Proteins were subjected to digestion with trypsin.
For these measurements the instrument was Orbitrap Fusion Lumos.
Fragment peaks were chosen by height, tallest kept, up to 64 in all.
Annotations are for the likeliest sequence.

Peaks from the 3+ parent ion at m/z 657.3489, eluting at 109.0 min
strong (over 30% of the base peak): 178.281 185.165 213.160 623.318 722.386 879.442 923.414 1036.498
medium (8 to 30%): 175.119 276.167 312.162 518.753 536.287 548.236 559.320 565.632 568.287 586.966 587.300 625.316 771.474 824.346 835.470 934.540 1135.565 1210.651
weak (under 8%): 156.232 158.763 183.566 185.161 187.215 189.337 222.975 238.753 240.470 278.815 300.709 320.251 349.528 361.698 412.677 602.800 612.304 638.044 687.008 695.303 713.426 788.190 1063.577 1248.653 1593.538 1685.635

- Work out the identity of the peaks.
  m/z 175.12: y1 +R
m/z 276.17: y2 +T
m/z 536.29: y4 +M(+15.99)L
m/z 623.32: y5 +S
m/z 312.16: y5²⁺
m/z 722.39: y6 +V
m/z 361.70: y6²⁺
m/z 835.47: y7 +L
m/z 934.54: y8 +V
m/z 1063.58: y9 +E
m/z 1210.65: y10 +F
m/z 879.44: y15²⁺
m/z 213.16: b2 +IV
m/z 1036.50: b9
m/z 1135.57: b10 +V
m/z 1248.65: b11 +L
m/z 559.32: y5-CH4SO
m/z 771.47: y7-CH4SO
m/z 185.17: a2
m/z 548.24: internal PSFSE
m/z 695.30: internal PSFSEF

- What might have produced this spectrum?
  1) IVPSFSEFEVLVSM(+15.99)LTR [very high, 99%]

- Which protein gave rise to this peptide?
  Lactate utilization protein B (lutB, O07021), residues 245 to 261.

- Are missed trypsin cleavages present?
  None present.

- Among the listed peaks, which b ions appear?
  b2, b9, b10 and b11.

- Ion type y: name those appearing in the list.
  y1, y2, y4, y5, y6, y7, y8, y9, y10 and y15.